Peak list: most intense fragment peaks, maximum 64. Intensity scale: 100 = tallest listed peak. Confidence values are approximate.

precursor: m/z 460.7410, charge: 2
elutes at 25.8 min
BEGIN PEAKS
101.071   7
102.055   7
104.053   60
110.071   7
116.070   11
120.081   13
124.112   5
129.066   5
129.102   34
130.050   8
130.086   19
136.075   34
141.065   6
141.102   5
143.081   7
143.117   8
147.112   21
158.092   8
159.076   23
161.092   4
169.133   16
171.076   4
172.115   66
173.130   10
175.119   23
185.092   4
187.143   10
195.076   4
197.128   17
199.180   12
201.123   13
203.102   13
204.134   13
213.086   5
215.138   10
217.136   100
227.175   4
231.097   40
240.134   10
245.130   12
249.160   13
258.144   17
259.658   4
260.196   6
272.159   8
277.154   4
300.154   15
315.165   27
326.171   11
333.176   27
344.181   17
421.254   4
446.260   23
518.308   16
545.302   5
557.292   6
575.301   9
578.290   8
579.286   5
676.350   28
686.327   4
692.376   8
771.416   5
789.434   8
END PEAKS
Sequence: MLTELE[Carbamidomethyl]K (leaning, 75%)
Measured neutral mass: 919.467 Da
Annotation: 102.06 immonium E | 104.05 immonium M | 129.10 y1-H2O | 130.09 y1-NH3 | 147.11 y1 | 217.14 a2 | 245.13 b2 | 315.17 y2-H2O | 326.17 int(LTE-H2O) | 333.18 y2 | 344.18 int(LTE) | 446.26 y3 | 557.29 y4-H2O | 575.30 y4 | 676.35 y5 | 771.42 y6-H2O | 789.43 y6

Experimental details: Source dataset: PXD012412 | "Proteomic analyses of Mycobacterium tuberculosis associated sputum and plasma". Organisms in this study: Mycobacterium tuberculosis and Homo sapiens. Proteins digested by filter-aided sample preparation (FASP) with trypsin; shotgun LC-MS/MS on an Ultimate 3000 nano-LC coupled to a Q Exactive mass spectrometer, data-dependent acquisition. The sample: extract: FASP tryptic digest. The enzyme used for digestion was trypsin. Fragmentation by HCD; spectra measured on Q Exactive.